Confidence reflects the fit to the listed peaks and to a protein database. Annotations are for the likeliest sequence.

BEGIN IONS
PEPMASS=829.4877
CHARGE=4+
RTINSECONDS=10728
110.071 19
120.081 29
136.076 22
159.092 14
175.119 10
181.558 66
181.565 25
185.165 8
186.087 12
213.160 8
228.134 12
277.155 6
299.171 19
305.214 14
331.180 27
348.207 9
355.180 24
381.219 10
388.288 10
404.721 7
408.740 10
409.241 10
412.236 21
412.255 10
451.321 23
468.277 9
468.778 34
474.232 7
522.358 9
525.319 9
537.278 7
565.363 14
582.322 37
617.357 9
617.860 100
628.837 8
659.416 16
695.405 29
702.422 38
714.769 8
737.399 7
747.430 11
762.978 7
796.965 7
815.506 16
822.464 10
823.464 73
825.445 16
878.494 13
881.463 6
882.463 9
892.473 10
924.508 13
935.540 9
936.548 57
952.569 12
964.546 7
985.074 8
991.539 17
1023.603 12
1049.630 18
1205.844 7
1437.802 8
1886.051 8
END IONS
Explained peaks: 451.321 -> y1 +K[TMTpro] | 565.363 -> y2 +N | 702.422 -> y3 +H | 815.506 -> y4 +I | 952.569 -> y5 +H | 1023.603 -> y6 +A | 747.430 -> y11++ | 796.965 -> y12++ +V | 878.494 -> y13++ +Y | 468.277 -> b1 +[TMTpro]-Y | 582.322 -> b2 +N | 695.405 -> b3 +L | 823.464 -> b4 +Q | 936.548 -> b5 +L | 1049.630 -> b6 +I | 935.540 -> y5-NH3 | 299.171 -> internal INA | 412.255 -> internal LINA | 110.071 -> imm H | 136.076 -> imm Y | 305.214 -> intact tag
Proposed sequence: [TMTpro]-YNLQLINALVLYVGTQAIAHIHNK[TMTpro] [very strong]
Mods: a TMTpro tag on the N-terminus and a TMTpro tag on K24 | Calculated monoisotopic mass: 3313.9160 Da | Mass error: +1.7 ppm | Matched intensity: 41% | Cleavages seen: 15 of 23 | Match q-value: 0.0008 | From protein: CCR4-NOT transcription complex subunit 1 (CNOT1, A5YKK6) | Protein positions: 2210-2233 | Neutral mass: 3313.922 Da | Order taken from the database: N7-L11, G14-I18

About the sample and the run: Source species: Homo sapiens. HEK293T lysate (10–20 µg) treated with compounds (50 µM, 1 h), DBIA probe labelling, SP3 one-pot digestion (Lys-C/trypsin), TMT 18-plex labelling, streptavidin enrichment of probe-labelled cysteine peptides, fractionation, Orbitrap Eclipse LC-MS/MS. Sample details: strain: HEK293T; material: cell lysate; extract: DBIA-labelled cysteine peptides, streptavidin enrichment. Peptides were generated by digestion with trypsin. Measured on Orbitrap Eclipse (HCD).